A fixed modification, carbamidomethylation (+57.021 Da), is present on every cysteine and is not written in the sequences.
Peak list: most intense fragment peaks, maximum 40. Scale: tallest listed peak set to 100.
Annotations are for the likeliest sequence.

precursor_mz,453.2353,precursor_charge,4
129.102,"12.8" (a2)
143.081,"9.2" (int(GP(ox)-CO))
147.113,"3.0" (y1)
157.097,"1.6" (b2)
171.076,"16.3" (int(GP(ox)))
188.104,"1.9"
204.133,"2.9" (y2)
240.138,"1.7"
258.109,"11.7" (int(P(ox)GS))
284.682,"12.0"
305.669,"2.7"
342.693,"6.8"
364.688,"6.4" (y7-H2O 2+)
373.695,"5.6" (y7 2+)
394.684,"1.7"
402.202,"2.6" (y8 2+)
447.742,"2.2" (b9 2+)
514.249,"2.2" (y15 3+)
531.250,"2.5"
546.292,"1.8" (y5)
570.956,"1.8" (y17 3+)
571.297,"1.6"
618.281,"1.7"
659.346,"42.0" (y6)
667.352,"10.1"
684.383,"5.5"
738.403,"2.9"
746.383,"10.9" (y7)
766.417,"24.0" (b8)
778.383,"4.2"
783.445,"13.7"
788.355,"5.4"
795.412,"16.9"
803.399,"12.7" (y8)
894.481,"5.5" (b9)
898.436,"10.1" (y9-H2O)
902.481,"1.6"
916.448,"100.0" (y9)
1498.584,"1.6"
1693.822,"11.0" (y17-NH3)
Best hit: VGLRGP(ox)P(ox)GQP(ox)GSP(ox)GREGK (prob. 0.70)

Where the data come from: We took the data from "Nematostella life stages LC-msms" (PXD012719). Organism of origin: Nematostella vectensis. Proteolysis was carried out with trypsin. The data come from Q Exactive. Fragment m/z values are singly charged equivalents where a charge could be assigned, and as recorded otherwise.